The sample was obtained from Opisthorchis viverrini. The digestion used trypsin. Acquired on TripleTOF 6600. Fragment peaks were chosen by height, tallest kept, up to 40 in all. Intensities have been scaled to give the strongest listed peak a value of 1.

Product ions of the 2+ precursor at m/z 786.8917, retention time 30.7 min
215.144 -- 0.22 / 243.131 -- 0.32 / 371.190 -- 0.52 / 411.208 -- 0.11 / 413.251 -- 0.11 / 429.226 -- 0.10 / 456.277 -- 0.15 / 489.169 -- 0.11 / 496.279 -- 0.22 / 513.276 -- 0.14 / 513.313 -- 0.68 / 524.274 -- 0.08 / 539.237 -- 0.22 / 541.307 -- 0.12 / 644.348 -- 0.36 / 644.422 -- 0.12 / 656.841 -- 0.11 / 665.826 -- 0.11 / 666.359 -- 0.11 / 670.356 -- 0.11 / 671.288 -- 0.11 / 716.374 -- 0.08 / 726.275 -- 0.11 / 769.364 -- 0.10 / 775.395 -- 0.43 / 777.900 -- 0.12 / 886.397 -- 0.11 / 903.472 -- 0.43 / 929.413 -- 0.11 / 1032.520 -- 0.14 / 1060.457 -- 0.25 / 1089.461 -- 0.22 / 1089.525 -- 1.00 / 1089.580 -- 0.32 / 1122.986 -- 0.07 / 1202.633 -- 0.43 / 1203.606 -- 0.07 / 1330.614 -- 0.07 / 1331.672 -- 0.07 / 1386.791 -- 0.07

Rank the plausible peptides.
LEQIGEQMMPQLR [confident, 99%]

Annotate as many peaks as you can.
1089.525: y(9), 513.313: y(4), 371.190: b(3), 775.395: y(6), 644.348: y(5), 243.131: b(2), 496.279: y(4)-NH3, 541.307: b(5), 777.900: prec-H2O^2, 665.826: y(11)^2, 656.841: y(11)-H2O^2, 524.274: b(5)-NH3

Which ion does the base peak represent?
Ion: y(9). m/z: 1089.525. Corresponds to the last 9 residues (GEQMMPQLR), charge 1+.

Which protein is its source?
V-type proton ATPase subunit E (T265_11112, A0A074Z057), residues 116 to 128.

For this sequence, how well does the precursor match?
Referenced to the computed m/z of 786.8973, the error is -7.1 ppm.